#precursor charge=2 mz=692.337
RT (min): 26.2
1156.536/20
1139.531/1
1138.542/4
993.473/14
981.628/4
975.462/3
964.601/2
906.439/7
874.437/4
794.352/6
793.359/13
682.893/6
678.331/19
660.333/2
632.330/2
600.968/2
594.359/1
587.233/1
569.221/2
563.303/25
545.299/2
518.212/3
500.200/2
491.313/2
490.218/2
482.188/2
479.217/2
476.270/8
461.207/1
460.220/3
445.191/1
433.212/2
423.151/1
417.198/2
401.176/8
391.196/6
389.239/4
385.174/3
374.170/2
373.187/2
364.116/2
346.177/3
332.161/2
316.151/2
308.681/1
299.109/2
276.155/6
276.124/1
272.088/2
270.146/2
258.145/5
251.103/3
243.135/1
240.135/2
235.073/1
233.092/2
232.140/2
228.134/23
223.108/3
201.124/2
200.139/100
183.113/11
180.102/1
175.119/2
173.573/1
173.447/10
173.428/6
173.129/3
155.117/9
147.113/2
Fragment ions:
- 147.113: y(1)+
- 276.155: y(2)+
- 389.239: y(3)+
- 476.270: y(4)+
- 563.303: y(5)+
- 678.331: y(6)+
- 793.359: y(7)+
- 906.439: y(8)+
- 993.473: y(9)+
- 1156.536: y(10)+
- 228.134: b(2)+
- 391.196: b(3)+
- 258.145: y(2)-H2O+
- 975.462: y(9)-H2O+
- 373.187: b(3)-H2O+
- 374.170: b(3)-NH3+
- 460.220: b(4)-H2O+
- 461.207: b(4)-NH3+
- 200.139: a(2)+
- 173.129: int. SL-CO
- 183.113: int. SL-H2O
- 201.124: int. SL
- 223.108: int. YS-CO
- 233.092: int. YS-H2O
- 243.135: int. IE
- 251.103: int. YS
- 316.151: int. SLD
- 417.198: int. SSIE
Plausible peptides:
#1 NIYSLDN[+0.9840]SSIEK 99%
PTMs: deamidation on N7 | Elemental formula: C59H94N14O24 | Intensity explained: 72% | Bonds covered: 10 of 11 | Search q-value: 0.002 | Protein match: Nicotinate-nucleotide--dimethylbenzimidazole phosphoribosyltransferase (cobT, Q180T6) | Precursor neutral mass: 1382.659 Da | Order not shown by the fragments: N1-I2

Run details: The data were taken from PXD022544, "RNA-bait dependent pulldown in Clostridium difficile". Derived from Clostridioides difficile 630. Sample conditions: strain: 630; material: cell lysate; extract: RNA-bait pull-down eluate (streptavidin beads). Digestion enzyme: trypsin. Fragmentation: HCD; instrument: Orbitrap Fusion.